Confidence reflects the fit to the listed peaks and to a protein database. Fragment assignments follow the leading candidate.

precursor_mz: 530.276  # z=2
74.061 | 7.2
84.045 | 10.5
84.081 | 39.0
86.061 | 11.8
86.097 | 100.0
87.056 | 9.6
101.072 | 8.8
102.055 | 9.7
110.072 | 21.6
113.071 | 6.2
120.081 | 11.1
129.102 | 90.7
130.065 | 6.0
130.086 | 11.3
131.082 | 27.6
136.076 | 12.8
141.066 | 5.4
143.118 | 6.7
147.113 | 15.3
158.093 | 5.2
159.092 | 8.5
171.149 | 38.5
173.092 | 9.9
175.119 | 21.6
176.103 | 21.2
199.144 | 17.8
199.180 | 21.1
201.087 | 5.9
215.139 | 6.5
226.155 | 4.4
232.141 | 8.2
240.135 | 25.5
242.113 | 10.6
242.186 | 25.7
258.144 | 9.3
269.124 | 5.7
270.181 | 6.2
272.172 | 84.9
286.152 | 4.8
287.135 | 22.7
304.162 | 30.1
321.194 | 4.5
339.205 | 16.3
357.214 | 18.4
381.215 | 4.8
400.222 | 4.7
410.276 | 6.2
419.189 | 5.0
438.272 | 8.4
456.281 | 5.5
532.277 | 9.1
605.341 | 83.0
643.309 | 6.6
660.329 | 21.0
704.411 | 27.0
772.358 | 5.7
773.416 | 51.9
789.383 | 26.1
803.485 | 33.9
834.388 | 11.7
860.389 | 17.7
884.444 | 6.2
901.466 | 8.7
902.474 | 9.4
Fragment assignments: y1 (175.12), y2 (304.16), y3 (419.19), y4 (532.28), y5 (660.33), y6 (773.42), y7 (901.47), b2 (287.14), b3 (400.22), y1-17 (158.09), y2-18 (286.15), y5-17 (643.31), y7-17 (884.44), b2-18 (269.12), a1 (131.08), T immonium (74.06), E-18 immonium (84.05), L/I immonium (86.10), Q immonium (101.07), E immonium (102.06), y7+i (902.47)
Possible sequences:
1. [+57.0215]-TQLQLDER: fairly confident
Molecular formula: C43H74N14O17
Theoretical neutral mass: 1058.5356 Da
Matched intensity: 31%
Taxon: Homo sapiens
Precursor neutral mass: 1058.537 Da

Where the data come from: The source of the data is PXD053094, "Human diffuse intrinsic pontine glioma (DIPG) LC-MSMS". The sample comes from Homo sapiens. Sample details: material: anti-Flag immunoprecipitate from whole-cell lysate; extract: Flag affinity pull-down, SDS-PAGE gel bands. Proteins were digested with trypsin. Data were collected with HCD fragmentation on Q Exactive HF.